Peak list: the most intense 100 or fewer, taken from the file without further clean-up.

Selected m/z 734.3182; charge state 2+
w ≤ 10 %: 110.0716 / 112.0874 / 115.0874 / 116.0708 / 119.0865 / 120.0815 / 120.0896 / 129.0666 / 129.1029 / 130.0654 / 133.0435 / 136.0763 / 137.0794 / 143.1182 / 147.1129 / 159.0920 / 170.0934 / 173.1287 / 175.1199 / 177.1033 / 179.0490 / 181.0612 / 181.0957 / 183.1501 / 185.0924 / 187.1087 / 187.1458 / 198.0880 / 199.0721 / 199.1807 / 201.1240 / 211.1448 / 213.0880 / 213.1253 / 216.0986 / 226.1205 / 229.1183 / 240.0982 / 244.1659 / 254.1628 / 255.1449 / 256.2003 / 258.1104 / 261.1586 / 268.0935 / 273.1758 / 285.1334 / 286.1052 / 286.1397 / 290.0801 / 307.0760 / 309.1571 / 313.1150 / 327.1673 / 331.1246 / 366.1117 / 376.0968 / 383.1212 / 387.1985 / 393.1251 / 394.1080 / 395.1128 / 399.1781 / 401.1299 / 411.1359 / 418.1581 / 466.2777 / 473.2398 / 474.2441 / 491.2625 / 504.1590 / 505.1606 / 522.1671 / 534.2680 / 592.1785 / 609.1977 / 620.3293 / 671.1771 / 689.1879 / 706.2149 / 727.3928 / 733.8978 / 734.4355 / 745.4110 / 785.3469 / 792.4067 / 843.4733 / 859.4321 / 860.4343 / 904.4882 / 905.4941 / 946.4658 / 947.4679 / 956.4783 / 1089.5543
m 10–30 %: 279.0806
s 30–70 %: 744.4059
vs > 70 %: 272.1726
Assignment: C(pyrocam)YSQSDPIFDPR, fair
Neutral mass: 1466.622 Da
Peak labels: immonium R-17 at 112.0874, immonium F at 120.0815, immonium Y at 136.0763, immonium Y 13C at 137.0794, y1 at 175.1199, internal PI-28 at 183.1501, internal DP-28 at 185.0924, internal SQ-18 at 198.0880, internal PI at 211.1448, internal DP at 213.0880, internal SQ at 216.0986, y2-18 at 254.1628, y2-17 at 255.1449, internal IF at 261.1586, y2 at 272.1726, y2 13C at 273.1758, a2 at 279.0806, b2 at 307.0760, internal QSD-18 at 313.1150, internal QSD at 331.1246, a3 at 366.1117, b3-18 at 376.0968, y3 at 387.1985, b3 at 394.1080, b3 13C at 395.1128, internal SQSD at 418.1581, internal DPIF at 473.2398, internal DPIF 13C at 474.2441, b4-18 at 504.1590, b4-18 13C at 505.1606, b4 at 522.1671, y4 at 534.2680, b5-17 at 592.1785, b5 at 609.1977, b6-18 at 706.2149, y6 at 744.4059, y6 13C at 745.4110, y7 at 859.4321, y7 13C at 860.4343, y8 at 946.4658, y8 13C at 947.4679

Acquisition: Organism(s): Arabidopsis thaliana. Anti-FLAG immunoprecipitation of pupylated proteins, SDS-PAGE, in-gel trypsin digestion, C18 tip cleanup; Easy-nLC 1200 C18 42-min gradient, Orbitrap Fusion Lumos DDA, label-free quantification in Proteome Discoverer 2.2. Conditions of this sample: strain: Col-0; extract: anti-FLAG immunoprecipitation of pupylated proteins. Digestion: trypsin. Spectra were recorded on Orbitrap Fusion Lumos using HCD fragmentation.